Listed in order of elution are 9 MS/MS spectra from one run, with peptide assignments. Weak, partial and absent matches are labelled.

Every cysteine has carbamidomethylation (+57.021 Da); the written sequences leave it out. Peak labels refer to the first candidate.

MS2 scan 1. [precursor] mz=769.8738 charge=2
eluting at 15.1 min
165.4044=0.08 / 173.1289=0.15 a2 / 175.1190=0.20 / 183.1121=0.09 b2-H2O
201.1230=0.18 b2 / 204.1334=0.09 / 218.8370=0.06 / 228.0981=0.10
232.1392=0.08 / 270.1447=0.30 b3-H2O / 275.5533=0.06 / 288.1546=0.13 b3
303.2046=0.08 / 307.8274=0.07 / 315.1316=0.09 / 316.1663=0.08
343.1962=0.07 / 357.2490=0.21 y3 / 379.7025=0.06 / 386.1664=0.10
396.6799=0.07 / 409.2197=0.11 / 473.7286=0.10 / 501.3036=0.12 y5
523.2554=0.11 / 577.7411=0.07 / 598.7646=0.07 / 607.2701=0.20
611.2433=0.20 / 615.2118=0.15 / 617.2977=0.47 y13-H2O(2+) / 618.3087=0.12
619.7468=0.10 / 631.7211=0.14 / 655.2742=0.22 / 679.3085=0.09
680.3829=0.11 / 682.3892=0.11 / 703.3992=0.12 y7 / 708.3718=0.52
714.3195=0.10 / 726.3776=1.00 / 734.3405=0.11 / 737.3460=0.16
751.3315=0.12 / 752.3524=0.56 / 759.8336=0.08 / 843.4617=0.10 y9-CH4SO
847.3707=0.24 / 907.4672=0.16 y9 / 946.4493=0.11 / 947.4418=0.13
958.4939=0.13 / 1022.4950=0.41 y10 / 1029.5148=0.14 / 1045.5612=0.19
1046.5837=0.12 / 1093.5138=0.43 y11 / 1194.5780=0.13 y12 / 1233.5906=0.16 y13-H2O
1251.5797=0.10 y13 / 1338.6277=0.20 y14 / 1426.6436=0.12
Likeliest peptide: ISSGTADGM[Oxidation]TTGSPIK [favoured, 75%]

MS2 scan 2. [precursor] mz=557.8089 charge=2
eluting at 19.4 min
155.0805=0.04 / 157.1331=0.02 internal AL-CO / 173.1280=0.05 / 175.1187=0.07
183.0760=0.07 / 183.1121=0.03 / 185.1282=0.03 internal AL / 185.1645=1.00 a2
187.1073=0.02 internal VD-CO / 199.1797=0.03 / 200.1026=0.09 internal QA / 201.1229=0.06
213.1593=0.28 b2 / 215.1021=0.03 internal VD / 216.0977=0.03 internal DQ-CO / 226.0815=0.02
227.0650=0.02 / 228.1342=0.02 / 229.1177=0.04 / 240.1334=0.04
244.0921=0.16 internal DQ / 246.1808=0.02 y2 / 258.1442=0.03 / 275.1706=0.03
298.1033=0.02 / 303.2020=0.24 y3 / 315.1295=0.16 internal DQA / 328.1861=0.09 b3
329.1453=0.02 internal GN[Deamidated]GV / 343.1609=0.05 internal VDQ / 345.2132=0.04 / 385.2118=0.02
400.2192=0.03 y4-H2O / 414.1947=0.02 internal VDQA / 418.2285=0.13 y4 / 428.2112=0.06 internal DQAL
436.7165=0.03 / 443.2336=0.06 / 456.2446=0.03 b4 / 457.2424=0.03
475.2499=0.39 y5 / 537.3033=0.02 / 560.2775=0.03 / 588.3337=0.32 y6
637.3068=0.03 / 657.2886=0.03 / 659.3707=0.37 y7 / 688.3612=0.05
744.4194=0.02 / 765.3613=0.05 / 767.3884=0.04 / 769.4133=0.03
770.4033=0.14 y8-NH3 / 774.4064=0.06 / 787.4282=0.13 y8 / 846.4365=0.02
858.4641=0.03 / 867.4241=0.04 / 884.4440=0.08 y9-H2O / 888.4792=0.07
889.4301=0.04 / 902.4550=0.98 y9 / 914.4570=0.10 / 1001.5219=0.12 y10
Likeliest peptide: LVDQALGN[Deamidated]GVK [secure, 99%]
Bonds covered: 9 of 10

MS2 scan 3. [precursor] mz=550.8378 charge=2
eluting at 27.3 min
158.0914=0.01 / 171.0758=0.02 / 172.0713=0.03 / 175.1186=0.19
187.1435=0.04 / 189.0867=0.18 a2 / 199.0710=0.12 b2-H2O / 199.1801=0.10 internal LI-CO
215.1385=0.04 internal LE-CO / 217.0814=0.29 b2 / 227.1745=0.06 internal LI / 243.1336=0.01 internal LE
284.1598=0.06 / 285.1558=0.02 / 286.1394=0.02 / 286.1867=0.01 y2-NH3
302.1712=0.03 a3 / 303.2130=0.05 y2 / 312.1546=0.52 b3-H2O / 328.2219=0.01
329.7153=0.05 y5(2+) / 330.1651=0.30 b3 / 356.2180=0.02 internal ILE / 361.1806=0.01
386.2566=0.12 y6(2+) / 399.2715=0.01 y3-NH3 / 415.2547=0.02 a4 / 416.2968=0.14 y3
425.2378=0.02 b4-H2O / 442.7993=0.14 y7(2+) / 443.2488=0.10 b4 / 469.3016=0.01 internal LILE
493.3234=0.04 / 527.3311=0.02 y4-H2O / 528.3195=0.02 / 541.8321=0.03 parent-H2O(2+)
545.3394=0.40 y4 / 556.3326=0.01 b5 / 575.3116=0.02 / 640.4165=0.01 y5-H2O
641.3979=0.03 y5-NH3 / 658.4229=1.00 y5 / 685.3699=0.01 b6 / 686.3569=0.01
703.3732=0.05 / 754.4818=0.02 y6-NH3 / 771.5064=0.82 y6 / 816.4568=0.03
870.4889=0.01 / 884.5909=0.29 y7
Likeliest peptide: ESLILELRK [favoured, 75%]

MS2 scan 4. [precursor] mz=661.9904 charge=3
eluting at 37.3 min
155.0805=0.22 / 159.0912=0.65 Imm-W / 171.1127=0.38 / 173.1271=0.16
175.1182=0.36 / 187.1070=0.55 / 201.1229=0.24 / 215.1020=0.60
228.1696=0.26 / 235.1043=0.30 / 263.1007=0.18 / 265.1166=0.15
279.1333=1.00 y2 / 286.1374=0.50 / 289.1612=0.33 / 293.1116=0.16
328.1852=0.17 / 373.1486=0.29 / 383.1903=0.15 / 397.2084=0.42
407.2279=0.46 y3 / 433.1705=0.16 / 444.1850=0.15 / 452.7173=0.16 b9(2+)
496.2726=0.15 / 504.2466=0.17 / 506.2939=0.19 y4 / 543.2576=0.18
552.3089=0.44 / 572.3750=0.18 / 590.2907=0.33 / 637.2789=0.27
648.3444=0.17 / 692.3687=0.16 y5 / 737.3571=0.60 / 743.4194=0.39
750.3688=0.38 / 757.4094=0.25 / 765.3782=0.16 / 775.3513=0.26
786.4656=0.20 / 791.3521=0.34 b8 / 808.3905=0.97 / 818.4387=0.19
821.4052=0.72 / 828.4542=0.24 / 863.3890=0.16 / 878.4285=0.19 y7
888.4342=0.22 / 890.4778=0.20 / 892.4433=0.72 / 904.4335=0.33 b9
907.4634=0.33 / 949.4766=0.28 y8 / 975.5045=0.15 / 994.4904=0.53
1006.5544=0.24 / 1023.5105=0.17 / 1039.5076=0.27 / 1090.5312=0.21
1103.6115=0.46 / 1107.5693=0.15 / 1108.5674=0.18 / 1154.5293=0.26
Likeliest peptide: GAPHPPSM[Oxidation]LMADAWVKPY [favoured, 65%]; alternatively GAPHPPSMLM[Oxidation]ADAWVKPY [outside chance, 15%]

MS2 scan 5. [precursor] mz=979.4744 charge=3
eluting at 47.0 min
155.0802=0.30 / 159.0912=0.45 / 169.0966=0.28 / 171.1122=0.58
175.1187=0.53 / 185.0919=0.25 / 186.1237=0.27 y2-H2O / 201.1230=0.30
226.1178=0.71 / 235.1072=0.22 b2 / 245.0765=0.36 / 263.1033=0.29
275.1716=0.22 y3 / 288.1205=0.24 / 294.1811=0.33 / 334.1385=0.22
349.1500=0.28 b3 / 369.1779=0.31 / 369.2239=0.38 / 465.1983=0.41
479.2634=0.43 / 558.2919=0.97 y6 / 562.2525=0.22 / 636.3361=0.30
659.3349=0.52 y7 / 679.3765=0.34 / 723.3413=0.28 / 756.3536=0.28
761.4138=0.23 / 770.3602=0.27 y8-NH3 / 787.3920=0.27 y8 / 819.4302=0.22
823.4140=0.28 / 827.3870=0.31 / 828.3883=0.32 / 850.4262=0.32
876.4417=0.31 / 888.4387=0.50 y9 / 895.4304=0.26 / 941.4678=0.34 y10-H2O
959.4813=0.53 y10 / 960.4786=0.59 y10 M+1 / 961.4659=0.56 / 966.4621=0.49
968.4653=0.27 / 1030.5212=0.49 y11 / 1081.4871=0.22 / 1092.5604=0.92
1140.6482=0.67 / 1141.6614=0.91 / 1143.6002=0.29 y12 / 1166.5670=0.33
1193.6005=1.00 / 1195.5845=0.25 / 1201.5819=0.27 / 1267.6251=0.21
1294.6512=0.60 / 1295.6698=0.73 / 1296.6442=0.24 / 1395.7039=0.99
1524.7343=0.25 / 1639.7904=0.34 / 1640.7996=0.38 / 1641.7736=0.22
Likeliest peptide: AYNFGNGVTFGDGYVEVLAATQTPGEAGK at M+3 [probable, 85%]; alternatively AYNFGN[Deamidated]GVTFGDGYVEVLAATQTPGEAGK at M+2 [outside chance, 5%]
Bonds covered: 10 of 28

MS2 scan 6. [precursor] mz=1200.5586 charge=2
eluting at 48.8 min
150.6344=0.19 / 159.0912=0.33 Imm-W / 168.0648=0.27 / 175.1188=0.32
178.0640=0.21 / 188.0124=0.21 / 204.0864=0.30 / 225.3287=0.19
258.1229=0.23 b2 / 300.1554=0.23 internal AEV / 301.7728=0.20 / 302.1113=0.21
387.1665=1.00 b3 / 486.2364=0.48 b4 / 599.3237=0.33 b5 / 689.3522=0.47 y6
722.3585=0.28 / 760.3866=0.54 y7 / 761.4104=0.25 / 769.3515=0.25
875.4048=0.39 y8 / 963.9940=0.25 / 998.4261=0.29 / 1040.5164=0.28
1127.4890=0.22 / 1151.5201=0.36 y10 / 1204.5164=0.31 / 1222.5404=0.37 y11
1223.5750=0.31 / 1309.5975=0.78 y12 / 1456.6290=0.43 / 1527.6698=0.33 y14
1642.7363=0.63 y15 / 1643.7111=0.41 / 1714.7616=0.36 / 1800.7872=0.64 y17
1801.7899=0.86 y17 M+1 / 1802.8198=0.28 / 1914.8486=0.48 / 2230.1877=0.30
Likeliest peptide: WAEVLSADAFSAFEDAGLENEK at M+1 [secure, 99%]
Bonds covered: 12 of 21

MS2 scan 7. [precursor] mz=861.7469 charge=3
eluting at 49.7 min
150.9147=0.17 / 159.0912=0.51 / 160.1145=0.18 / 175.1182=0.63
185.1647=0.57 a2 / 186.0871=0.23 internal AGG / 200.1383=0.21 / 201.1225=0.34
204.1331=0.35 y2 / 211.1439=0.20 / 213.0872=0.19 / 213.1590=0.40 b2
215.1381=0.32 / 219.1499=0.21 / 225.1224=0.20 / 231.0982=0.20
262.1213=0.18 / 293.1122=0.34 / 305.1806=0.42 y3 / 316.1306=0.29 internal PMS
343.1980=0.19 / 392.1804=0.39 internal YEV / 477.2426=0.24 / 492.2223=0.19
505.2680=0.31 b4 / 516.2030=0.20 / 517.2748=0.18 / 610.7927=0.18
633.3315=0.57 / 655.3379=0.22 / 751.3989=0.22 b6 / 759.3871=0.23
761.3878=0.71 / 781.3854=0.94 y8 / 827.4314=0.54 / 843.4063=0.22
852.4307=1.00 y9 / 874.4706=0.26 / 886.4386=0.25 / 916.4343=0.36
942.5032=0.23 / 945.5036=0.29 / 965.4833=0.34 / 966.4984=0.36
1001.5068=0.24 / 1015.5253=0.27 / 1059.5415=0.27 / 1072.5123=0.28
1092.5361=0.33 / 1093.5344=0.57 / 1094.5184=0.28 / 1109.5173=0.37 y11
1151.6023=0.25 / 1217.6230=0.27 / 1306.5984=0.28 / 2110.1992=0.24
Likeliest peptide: VLYEVFPMSFLM[Oxidation]EQAGGQSFTGK at M+1 [favoured, 70%]; alternatively VLYEVFPM[Oxidation]SFLMEQAGGQSFTGK at M+1 [outside chance, 15%]

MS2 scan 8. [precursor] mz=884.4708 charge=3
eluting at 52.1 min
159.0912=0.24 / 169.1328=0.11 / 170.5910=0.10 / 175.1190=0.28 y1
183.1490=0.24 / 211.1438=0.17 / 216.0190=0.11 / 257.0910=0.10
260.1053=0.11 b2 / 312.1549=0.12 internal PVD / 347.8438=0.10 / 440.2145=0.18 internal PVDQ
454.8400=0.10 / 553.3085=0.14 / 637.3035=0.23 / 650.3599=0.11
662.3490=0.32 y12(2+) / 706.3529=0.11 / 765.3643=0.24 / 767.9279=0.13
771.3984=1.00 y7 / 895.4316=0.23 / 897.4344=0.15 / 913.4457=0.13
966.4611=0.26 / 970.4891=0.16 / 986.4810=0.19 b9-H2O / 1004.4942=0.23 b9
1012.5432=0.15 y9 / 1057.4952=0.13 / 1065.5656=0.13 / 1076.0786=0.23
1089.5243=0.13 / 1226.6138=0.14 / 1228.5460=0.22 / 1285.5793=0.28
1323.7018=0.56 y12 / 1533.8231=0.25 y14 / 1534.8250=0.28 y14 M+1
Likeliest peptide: VCCLGLTSLLPLPVDQLPGEALER at M+1 [probable, 90%]
Bonds covered: 7 of 23

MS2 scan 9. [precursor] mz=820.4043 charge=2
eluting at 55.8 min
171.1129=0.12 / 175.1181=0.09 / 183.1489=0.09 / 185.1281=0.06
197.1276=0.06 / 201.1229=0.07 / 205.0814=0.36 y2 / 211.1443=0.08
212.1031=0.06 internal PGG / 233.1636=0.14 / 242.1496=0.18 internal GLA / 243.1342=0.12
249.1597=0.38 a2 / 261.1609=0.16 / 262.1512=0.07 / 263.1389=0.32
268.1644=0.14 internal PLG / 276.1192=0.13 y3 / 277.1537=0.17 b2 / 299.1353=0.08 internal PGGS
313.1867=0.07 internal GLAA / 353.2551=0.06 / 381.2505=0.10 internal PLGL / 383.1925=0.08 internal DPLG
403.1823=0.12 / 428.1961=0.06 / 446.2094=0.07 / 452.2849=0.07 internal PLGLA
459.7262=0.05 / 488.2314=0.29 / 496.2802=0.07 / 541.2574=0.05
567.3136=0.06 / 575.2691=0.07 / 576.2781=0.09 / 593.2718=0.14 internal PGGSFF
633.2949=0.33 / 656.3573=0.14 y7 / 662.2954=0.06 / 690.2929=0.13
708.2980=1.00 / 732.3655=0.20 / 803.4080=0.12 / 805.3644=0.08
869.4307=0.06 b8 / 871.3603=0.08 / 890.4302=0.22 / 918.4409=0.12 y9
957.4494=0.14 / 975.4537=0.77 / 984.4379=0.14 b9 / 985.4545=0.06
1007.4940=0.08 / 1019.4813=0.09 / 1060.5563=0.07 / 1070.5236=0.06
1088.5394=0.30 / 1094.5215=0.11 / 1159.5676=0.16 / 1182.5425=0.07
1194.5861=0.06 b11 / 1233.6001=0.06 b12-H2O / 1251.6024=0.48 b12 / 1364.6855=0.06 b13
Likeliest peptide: LYPGGSFFDPLGLAAD [secure, 99%]
Bonds covered: 8 of 15
Peptide ends: one end was not made by the enzyme

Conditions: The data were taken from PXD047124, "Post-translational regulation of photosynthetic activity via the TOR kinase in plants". The biological material was derived from Nicotiana benthamiana. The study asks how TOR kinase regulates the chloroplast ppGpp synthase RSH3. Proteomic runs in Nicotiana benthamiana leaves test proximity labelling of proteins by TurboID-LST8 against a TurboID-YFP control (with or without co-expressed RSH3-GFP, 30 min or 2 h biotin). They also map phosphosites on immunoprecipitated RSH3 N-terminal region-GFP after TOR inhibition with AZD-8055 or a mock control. The sample: material: leaf; treatment: biotin labelling; time: 2 h; extract: streptavidin enrichment of biotinylated proteins. Proteins were proteolysed with trypsin. Which instrument and fragmentation? Q Exactive and HCD.